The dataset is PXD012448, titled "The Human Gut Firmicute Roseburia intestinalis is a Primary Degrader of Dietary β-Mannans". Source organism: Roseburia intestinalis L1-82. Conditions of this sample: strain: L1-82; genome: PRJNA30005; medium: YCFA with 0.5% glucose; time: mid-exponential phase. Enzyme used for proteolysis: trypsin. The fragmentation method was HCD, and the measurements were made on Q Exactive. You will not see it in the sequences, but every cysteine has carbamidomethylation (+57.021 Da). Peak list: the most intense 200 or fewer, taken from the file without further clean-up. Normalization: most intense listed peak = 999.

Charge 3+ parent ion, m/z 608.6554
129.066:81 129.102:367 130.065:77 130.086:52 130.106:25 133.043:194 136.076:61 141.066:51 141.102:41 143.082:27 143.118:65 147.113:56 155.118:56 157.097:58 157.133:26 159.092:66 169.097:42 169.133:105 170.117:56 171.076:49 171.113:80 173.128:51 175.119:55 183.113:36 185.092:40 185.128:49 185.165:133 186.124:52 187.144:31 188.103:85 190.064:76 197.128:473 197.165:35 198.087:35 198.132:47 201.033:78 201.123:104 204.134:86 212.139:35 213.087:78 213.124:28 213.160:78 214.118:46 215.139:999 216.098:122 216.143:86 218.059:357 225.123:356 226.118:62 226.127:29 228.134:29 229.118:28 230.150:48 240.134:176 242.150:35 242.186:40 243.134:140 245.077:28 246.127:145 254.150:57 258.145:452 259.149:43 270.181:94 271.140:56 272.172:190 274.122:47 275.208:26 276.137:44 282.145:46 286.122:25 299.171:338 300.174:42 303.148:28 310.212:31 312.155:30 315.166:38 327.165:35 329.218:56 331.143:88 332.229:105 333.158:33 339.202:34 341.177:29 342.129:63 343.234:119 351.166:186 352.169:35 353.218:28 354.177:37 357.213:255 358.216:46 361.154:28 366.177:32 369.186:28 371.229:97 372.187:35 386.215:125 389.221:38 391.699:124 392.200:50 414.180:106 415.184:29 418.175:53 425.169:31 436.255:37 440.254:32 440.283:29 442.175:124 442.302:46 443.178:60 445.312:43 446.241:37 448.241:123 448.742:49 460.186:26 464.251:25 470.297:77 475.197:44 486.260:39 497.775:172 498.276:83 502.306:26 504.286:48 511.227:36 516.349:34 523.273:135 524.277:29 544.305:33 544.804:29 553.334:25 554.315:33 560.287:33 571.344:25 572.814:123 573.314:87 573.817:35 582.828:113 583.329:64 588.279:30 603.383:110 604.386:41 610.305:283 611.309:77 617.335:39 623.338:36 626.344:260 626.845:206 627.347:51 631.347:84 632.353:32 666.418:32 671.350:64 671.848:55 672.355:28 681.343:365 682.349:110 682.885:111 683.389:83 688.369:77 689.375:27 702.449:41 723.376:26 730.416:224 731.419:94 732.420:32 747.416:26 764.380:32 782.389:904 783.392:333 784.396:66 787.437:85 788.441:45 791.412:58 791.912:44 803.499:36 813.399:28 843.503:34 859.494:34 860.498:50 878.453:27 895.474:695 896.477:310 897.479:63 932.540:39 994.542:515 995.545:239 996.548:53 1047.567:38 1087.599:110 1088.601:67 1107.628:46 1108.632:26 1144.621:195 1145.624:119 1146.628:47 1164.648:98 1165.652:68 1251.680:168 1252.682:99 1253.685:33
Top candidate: ELGCISGIVITASHNPR
Assignment confidence: 0.99
Mods: only the fixed ones | Formula: C77H130N24O25S | Calculated mass: 1822.9360 Da | Backbone bonds with an ion: 14 of 16 | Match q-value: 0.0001 | Protein's organism: Roseburia intestinalis | Neutral mass: 1822.944 Da | Order not fixed by the main ion series: E1-L2, G3-C4
Fragment assignments:
175.119,y_1
272.172,y_2
386.215,y_3
523.273,y_4
610.305,y_5
681.343,y_6
341.177,y_6^2
782.389,y_7
391.699,y_7^2
895.474,y_8
448.241,y_8^2
994.542,y_9
497.775,y_9^2
1107.628,y_10
554.315,y_10^2
1164.648,y_11
582.828,y_11^2
1251.680,y_12
626.344,y_12^2
682.885,y_13^2
791.412,y_15^2
243.134,b_2
460.186,b_4
369.186,y_3-NH3
764.380,y_7-H2O
878.453,y_8-NH3
617.335,y_12-H2O^2
225.123,b_2-H2O
282.145,b_3-H2O
442.175,b_4-H2O
215.139,a_2
143.118,LG-CO internal
171.113,LG internal
173.128,IS-CO internal
183.113,IS-H2O internal
185.165,IV-CO internal
190.064,GC-CO internal
201.123,IS internal
213.160,IV internal
218.059,GC internal
240.134,ISG-H2O internal
246.127,CI-CO internal
258.145,ISG internal
270.181,GIV internal
274.122,CI internal
331.143,LGC internal
357.213,SGIV internal
361.154,CIS internal
371.229,ISGI internal
418.175,GCIS internal
133.043,immonium C(cam)
216.143,a_2+i
226.127,b_2-H2O+i
259.149,ISG internal+i
358.216,SGIV internal+i
392.200,y_7^2+i
443.178,b_4-H2O+i
448.742,y_8^2+i
498.276,y_9^2+i
524.277,y_4+i
583.329,y_11^2+i
611.309,y_5+i
626.845,y_12^2+i
627.347,y_12^2+2i
682.349,y_6+i
683.389,y_13^2+i
783.392,y_7+i
784.396,y_7+2i
791.912,y_15^2+i
896.477,y_8+i
897.479,y_8+2i
995.545,y_9+i
996.548,y_9+2i
1108.632,y_10+i
1165.652,y_11+i
1252.682,y_12+i
1253.685,y_12+2i